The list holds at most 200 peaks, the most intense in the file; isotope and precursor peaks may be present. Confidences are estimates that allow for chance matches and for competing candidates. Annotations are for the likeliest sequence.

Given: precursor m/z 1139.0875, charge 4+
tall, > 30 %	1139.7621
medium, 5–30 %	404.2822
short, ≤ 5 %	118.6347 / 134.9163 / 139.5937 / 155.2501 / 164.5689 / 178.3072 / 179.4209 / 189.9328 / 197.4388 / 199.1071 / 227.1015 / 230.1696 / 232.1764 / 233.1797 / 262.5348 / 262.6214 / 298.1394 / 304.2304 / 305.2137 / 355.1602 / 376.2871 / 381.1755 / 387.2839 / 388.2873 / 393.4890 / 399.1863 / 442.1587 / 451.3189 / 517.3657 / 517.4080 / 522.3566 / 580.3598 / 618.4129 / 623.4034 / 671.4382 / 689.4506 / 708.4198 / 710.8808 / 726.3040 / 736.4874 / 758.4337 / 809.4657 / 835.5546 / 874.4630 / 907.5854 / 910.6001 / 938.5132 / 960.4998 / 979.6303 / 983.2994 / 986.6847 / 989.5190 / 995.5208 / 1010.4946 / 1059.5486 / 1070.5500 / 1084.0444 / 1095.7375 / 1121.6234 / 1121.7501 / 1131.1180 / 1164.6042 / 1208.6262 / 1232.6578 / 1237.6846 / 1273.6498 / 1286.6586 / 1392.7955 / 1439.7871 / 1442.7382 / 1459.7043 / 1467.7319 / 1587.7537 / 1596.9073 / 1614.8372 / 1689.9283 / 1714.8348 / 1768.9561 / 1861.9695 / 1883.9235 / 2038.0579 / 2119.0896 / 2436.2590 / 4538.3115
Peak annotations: y1+ +K(+304.21) = 451.32; y2+ +E = 580.36; y3+ +Q = 708.42; y4+ +T = 809.47; y5+ +E = 938.51; y7+ +PE = 1164.60; y8+ +K(+304.21) = 1596.91; y10+ +GD = 1768.96; y13+ +PGD = 2038.06; b1+ +(+304.21)-V = 404.28; b4+ +PQE = 758.43; b7+ +SK(+304.21)D = 1392.80; b10+ +PAE = 1689.93; b12+ +GN(+0.98) = 1861.97; b14++ +GA = 995.52; b15++ +Q = 1059.55; y18-H2O++ = 1273.65; a1+ = 376.29; internal PAE = 298.14; internal PQE = 355.16; internal PEAT = 399.19; internal PGDGD = 442.16; internal PGDGDK(+304.21) = 874.46; internal PQESK(+304.21)D = 989.52; tag ion = 305.21
Rank 1: (+304.21)-VPQESK(+304.21)DPAEGN(+0.98)GAQPEATPGDGDK(+304.21)PEETQEK(+304.21), 85%
Modified residues: a TMTpro tag on the N-terminus, a TMTpro tag on K6, deamidation on N12, a TMTpro tag on K25 and a TMTpro tag on K32
Elemental formula: C169[13C]28H314N42[15N]8O71
Monoisotopic mass: 4552.3199 Da
Error: +0.2 ppm
Matched intensity: 14%
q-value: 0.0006
Protein's organism: Mus musculus
Observed mass: 4552.321 Da
Residues whose order the peaks leave open: P2-E4, S5-D7, P8-E10, G11-N12, G13-A14, P16-T19, P20-D22, G23-D24, P26-E27

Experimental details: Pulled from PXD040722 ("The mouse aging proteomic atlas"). The sample was sourced from Mus musculus. Experimental condition: strain: C57BL/6J; genotype: wild type; mixed in run: ages 6, 15, 24 and 30 months. Proteolysis: trypsin. Spectrometer: Orbitrap Fusion Lumos.